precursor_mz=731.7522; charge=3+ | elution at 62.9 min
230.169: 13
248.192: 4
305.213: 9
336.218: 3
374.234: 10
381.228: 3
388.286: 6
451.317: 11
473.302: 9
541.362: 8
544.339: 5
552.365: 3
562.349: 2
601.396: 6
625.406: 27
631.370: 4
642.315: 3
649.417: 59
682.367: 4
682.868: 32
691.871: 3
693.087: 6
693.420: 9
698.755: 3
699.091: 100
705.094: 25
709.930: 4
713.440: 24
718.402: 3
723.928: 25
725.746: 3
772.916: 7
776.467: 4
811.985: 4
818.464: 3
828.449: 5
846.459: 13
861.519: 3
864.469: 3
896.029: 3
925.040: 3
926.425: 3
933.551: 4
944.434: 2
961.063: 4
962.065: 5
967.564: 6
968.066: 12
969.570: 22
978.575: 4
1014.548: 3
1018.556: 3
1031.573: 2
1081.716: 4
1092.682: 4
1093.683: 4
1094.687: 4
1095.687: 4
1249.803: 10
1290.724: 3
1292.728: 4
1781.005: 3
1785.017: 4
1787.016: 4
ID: [TMTpro]-S[Phospho]VASSQPAK[TMTpro]PTK[TMTpro] - 99%
Modifications: a TMTpro tag on the N-terminus, phosphorylation on S1, a TMTpro tag on K9 and a TMTpro tag on K12; Formula: C75[13C]21H165N18[15N]6O30P; Calculated monoisotopic mass: 2192.2388 Da; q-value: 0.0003; Residues the ladder does not order: S4-Q6, P7-A8
Peak annotations:
- y1, 451.317
- y2, 552.365
- y3, 649.417
- y4, 1081.716
- y4++, 541.362
- y6, 1249.803
- y6++, 625.406
- y9++, 776.467
- y10++, 811.985
- y11++, 861.519
- b3, 642.315
- b6, 944.434
- b9++, 772.916
- b2-H3PO4, 473.302
- b3-H3PO4, 544.339
- b4-H3PO4, 631.370
- b5-H3PO4, 718.402
- b6-H3PO4, 846.459
- b6-H2O, 926.425
- b8-H3PO4, 1014.548
- b9-H3PO4++, 723.928
- p-H3PO4+++, 699.091
- p-H2O+++, 725.746
- PAK[TMTpro] internal, 601.396
- cleaved tag, 305.213

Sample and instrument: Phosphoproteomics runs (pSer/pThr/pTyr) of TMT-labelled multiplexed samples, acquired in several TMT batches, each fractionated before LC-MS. Recorded for this sample: fraction: 6. The peptides come from proteins digested with trypsin. Fragmented using HCD.